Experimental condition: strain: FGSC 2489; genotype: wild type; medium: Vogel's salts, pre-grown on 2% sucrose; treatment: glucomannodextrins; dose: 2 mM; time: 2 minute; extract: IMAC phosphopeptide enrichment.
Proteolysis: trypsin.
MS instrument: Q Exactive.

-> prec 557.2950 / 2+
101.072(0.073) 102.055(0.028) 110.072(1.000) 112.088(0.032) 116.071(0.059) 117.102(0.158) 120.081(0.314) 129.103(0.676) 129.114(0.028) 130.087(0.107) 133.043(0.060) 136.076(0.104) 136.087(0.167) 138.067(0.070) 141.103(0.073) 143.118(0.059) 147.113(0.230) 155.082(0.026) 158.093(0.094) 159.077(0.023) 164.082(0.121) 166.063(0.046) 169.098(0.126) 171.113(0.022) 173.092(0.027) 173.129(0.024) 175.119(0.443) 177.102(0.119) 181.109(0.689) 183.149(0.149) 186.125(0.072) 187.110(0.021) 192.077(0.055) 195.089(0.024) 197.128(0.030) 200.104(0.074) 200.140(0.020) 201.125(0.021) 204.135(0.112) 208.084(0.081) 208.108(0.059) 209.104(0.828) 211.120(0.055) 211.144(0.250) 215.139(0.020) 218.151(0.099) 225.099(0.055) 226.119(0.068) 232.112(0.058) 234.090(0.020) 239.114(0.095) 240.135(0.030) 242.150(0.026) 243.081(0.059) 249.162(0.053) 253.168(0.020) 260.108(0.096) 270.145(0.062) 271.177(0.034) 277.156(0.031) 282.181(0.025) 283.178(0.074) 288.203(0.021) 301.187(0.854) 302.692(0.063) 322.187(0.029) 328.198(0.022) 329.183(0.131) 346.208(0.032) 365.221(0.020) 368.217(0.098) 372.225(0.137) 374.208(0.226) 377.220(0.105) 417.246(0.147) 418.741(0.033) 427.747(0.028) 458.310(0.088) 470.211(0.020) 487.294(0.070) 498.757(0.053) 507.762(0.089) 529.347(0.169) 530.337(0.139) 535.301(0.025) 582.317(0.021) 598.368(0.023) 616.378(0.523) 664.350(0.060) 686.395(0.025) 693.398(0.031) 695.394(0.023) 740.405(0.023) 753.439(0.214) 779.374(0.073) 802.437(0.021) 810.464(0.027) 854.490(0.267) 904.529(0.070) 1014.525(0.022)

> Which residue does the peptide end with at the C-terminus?
Arginine [R].

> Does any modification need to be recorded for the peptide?
Yes, as follows: carbamidomethylation on C2.

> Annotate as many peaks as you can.
y1 +R: 175.119
y2 +I: 288.203
y4 +GL: 458.310
y5 +A: 529.347
y6 +S: 616.378
y7 +H: 753.439
y7++: 377.220
y8 +T: 854.490
y8++: 427.747
y9 +C[Carbamidomethyl]: 1014.525
y9++: 507.762
b2 +VC[Carbamidomethyl]: 260.108
y1-NH3: 158.093
y2-NH3: 271.177
y6-H2O: 598.368
y7-H2O++: 368.217
y8-H2O++: 418.741
y9-H2O++: 498.757
a2: 232.112
internal AGL: 242.150
internal SAGL: 329.183
imm H: 110.072
imm R-NH3: 112.088
imm R: 129.114
imm C(cam): 133.043

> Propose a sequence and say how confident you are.
- VC[Carbamidomethyl]THSAGLIR, probability 0.99

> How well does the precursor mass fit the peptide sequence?
The error is -0.6 ppm, given a calculated m/z of 557.2953.

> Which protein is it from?
Small ribosomal subunit protein uS14 (rps-29, Q9C2P2), residues 23 to 32.

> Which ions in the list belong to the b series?
b2.